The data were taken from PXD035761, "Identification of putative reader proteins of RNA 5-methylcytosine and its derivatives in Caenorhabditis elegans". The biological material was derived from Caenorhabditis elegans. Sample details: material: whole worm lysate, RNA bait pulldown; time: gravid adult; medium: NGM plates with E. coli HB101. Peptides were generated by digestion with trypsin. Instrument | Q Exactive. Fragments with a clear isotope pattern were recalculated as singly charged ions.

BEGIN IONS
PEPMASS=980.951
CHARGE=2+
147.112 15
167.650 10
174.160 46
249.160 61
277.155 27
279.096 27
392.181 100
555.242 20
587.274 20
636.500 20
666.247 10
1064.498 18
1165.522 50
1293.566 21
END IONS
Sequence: YLDYIQYDSNVYNYK
Conf.: secure, 99%
Modifications: none; Formula: C92H125N19O29; Calculated mass: 1959.8891 Da; Cleavages seen: 7 of 14; Species: Caenorhabditis elegans; Neutral mass: 1959.887 Da; Order not fixed by the main ion series: Y1-L2, Y7-V11, Y12-Y14
Marked peaks:
147.112	y1
587.274	y4
1165.522	y9
1293.566	y10
277.155	b2
392.181	b3
555.242	b4
249.160	a2
279.096	int. DY